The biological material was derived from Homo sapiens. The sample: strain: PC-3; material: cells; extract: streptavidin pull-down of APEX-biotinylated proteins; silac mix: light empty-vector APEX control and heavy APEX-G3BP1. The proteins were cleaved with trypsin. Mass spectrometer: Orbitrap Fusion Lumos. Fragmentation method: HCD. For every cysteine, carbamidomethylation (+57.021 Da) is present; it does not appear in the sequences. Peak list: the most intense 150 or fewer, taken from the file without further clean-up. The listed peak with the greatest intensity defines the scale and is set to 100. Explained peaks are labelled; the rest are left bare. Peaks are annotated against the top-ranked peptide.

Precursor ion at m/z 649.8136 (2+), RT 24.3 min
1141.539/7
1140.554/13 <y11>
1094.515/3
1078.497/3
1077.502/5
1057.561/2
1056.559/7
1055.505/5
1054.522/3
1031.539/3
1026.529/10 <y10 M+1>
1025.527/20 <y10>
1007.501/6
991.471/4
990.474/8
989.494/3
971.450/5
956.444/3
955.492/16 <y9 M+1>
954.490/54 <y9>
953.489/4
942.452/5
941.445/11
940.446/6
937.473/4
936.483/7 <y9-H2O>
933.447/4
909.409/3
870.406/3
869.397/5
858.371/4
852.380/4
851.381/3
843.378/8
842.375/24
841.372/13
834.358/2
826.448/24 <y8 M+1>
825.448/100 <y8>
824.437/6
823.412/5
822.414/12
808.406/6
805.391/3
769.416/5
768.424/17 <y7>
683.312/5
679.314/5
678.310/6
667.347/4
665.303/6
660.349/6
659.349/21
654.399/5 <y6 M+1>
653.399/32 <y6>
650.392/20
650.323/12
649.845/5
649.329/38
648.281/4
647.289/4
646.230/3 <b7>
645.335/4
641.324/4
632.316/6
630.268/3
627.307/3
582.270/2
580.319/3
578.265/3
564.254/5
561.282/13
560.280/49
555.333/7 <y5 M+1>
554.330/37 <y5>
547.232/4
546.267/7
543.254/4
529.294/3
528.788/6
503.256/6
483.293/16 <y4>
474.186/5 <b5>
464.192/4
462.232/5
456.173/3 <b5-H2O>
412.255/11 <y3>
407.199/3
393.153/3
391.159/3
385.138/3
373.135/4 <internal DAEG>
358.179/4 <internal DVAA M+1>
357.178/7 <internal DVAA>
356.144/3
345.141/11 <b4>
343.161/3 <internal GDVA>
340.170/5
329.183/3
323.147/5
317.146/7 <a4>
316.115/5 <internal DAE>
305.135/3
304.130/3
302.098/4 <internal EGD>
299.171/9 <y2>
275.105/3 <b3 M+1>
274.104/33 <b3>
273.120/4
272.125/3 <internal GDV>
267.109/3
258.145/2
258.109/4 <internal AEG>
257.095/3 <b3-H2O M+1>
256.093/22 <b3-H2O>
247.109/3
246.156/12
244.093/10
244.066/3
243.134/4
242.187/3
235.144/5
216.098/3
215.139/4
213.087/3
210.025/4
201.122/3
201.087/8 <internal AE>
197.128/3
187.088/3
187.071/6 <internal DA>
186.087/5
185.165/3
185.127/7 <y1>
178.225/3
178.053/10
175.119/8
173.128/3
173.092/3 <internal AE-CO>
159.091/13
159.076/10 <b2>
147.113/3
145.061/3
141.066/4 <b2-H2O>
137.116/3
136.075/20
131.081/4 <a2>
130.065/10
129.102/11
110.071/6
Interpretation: ASDAEGDVAALNR[Label:13C(6)15N(4)]
P(correct): 0.99
Elemental formula: C45[13C]6H85N13[15N]4O22; Theoretical neutral mass: 1297.6138 Da; Precursor mass error: -0.9 ppm; Share of listed intensity explained: 44%; Backbone bonds with an ion: 11 of 12; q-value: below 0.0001; From protein: Isoform 2 of Tropomyosin alpha-4 chain (TPM4, P67936-2); Protein's organism: Homo sapiens